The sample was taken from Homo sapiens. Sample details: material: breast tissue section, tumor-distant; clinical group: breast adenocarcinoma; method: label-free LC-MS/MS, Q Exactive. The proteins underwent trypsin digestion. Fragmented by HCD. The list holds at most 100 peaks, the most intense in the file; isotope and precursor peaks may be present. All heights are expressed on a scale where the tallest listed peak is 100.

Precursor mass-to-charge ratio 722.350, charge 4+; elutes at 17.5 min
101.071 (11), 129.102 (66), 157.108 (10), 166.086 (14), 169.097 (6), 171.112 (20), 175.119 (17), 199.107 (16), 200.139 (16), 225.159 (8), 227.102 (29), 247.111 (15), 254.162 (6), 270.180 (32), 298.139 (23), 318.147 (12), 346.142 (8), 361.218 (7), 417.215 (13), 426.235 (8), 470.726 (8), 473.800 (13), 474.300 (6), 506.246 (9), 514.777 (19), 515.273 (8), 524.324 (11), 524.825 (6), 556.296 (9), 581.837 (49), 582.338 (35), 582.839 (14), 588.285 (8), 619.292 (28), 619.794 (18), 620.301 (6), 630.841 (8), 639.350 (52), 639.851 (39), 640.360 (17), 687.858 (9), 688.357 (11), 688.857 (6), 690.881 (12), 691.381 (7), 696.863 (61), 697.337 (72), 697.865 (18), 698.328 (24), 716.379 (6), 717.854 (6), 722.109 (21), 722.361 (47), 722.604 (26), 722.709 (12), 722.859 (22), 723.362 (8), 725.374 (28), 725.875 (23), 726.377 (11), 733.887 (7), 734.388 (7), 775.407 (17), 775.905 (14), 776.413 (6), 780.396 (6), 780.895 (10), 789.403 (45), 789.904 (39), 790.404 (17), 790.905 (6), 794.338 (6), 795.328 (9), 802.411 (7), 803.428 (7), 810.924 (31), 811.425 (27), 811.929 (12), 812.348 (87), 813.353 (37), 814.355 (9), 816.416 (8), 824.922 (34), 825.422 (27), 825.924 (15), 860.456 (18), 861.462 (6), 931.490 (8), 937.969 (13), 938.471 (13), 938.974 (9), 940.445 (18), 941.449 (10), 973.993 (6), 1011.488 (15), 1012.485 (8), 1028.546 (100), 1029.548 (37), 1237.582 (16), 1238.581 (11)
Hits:
1) RPLRPQVVTDDDGQAPEAKDGSSFSGR at M+1, probable, 90%
PTMs: none
Bond coverage: 13 of 26
Protein: Adipocyte plasma membrane-associated protein (APMAP, Q9HDC9)
Location: 11-37
Protein's organism: Homo sapiens
Order not fixed by the main ion series: R1-P2, L3-V8, P16-E17, D20-G26
Annotation:
* 175.119 = y1
* 812.348 = y8
* 940.445 = y9
* 470.726 = y9++
* 1011.488 = y10
* 506.246 = y10++
* 1237.582 = y12
* 619.292 = y12++
* 254.162 = b2
* 473.800 = b8++
* 524.324 = b9++
* 581.837 = b10++
* 639.350 = b11++
* 696.863 = b12++
* 725.374 = b13++
* 789.403 = b14++
* 824.922 = b15++
* 937.969 = b17++
* 157.108 = y1-H2O
* 794.338 = y8-H2O
* 795.328 = y8-NH3
* 630.841 = b11-NH3++
* 687.858 = b12-H2O++
* 688.357 = b12-NH3++
* 780.396 = b14-H2O++
* 780.895 = b14-NH3++
* 816.416 = b15-NH3++
* 717.854 = parent-NH3++++
* 722.109 = parent++++
* 169.097 = AP internal
* 199.107 = PE-CO internal
* 200.139 = AK internal
* 227.102 = PE internal
* 298.139 = APE internal
* 426.235 = PEAK internal
* 101.071 = imm Q
* 474.300 = b8++ isotope
* 524.825 = b9++ isotope
* 582.338 = b10++ isotope
* 582.839 = b10++ 2nd isotope
* 619.794 = y12++ isotope
* 620.301 = y12++ 2nd isotope
* 639.851 = b11++ isotope
* 688.857 = b12-NH3++ isotope
* 722.361 = parent++++ isotope
* 725.875 = b13++ isotope
* 726.377 = b13++ 2nd isotope
* 789.904 = b14++ isotope
* 790.404 = b14++ 2nd isotope
* 790.905 = b14++ 3rd isotope
* 813.353 = y8 isotope
* 814.355 = y8 2nd isotope
* 825.422 = b15++ isotope
* 825.924 = b15++ 2nd isotope
* 938.471 = b17++ isotope
* 938.974 = b17++ 2nd isotope
* 941.449 = y9 isotope
* 1012.485 = y10 isotope
* 1238.581 = y12 isotope